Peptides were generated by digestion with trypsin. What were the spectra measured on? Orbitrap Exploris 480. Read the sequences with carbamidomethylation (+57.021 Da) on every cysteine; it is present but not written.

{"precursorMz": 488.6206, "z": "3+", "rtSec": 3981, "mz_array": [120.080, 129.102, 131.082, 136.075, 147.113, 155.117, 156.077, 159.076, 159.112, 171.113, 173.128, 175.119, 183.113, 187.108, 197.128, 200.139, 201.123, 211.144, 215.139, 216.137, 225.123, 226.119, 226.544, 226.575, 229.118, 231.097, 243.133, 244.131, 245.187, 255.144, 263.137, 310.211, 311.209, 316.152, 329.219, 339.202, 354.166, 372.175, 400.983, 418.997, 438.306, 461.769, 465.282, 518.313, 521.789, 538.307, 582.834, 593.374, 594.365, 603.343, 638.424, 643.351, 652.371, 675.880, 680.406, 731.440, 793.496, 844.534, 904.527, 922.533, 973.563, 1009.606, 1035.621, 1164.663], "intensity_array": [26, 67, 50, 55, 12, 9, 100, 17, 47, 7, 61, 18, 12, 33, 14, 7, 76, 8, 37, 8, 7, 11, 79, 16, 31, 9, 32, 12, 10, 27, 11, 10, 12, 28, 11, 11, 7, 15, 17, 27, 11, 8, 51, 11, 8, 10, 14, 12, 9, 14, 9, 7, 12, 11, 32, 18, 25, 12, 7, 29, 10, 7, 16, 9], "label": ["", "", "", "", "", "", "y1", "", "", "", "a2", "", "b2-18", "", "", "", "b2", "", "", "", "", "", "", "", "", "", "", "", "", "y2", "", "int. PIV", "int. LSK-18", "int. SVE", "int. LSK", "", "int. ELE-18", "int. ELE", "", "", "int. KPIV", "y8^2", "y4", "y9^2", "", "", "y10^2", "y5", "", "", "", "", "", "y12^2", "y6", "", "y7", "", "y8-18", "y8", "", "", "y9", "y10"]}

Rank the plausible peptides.
LSVELELSKPIVH
Confidence: 99%
Other candidates: n/a

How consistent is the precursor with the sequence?
Error in ppm: +0.3 (calculated m/z 488.6205).

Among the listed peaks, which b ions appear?
b2.

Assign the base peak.
Peak at m/z 156.077, assigned y1: the last residue (H), charge 1+.